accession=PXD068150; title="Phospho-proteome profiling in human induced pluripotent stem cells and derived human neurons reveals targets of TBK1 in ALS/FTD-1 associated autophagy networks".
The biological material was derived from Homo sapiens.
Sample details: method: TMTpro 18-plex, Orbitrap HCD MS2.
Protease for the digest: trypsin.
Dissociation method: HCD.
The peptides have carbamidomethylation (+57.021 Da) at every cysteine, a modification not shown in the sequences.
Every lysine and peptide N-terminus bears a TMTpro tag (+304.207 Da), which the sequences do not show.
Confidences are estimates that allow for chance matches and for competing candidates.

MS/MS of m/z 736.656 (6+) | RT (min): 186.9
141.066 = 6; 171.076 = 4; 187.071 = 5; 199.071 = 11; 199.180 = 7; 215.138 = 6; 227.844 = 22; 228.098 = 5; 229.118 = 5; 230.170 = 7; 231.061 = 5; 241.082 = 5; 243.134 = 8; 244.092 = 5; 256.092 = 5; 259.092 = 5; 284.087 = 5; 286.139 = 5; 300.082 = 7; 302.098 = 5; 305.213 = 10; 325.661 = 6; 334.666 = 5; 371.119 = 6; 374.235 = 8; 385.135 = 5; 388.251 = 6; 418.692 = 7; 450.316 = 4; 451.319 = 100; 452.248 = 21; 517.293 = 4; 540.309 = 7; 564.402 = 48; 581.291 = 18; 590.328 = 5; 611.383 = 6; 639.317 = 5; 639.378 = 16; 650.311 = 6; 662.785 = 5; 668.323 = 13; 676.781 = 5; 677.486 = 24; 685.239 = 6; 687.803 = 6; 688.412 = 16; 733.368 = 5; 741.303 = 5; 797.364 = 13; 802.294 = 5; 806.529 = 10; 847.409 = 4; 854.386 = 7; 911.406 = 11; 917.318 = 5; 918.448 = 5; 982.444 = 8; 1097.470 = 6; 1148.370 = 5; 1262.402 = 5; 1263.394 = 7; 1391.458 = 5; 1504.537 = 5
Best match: M(ox)ESEGGADDS(ph)AEEGDLLDDDDNEDRGDDQLELIK
Match probability: 90%
PTMs: oxidation on M1 and phosphorylation on S10
Bonds covered: 12 of 33
From protein: Heterogeneous nuclear ribonucleoproteins C1/C2 (HNRNPC, P07910)
Organism: Homo sapiens
Measured neutral mass: 4413.892 Da
Identified fragments:
187.071,int. EG
215.138,int. LE-CO
229.118,int. DL
231.061,int. DD
241.082,int. EE-H2O
243.134,int. LE
244.092,int. NE
259.092,int. EE
286.139,int. GDL
302.098,int. ADD
305.213,intact tag
451.319,y1
452.248,b1
517.293,b2-CH4SO
564.402,y2
581.291,b2
650.311,b3-H2O
668.323,b3
677.486,y3
733.368,b4-CH4SO
797.364,b4
806.529,y4
847.409,b6-CH4SO
854.386,b5
911.406,b6
918.448,b7-CH4SO
982.444,b7
1097.470,b8